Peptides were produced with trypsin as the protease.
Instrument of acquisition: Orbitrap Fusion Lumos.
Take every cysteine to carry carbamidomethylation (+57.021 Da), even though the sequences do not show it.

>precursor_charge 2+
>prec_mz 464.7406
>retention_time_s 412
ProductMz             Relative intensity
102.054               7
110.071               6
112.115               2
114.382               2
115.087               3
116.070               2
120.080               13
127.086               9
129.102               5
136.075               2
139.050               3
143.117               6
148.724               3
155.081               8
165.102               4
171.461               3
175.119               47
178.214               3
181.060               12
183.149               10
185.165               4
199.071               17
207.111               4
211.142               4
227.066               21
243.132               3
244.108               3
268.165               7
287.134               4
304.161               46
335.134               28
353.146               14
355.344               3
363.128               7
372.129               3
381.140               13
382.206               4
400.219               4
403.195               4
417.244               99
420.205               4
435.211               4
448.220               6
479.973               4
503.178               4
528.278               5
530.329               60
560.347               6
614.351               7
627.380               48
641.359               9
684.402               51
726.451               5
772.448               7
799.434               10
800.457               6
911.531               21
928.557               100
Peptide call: EDGPLLER
Probability: 99%
Share of listed intensity explained: 56%
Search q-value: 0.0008
Observed mass: 927.467 Da
Stretches of unproven order: none
Peak assignments: {"a1": 102.054, "internal GP-CO": 127.086, "internal GP": 155.081, "y1": 175.119, "internal PL-CO": 183.149, "internal PL": 211.142, "b2-H2O": 227.066, "internal LE": 243.132, "internal GPL": 268.165, "y2-NH3": 287.134, "y2": 304.161, "b4-H2O": 381.140, "y7++": 400.219, "y3": 417.244, "y4": 530.329, "y5": 627.380, "y6": 684.402, "y7": 799.434}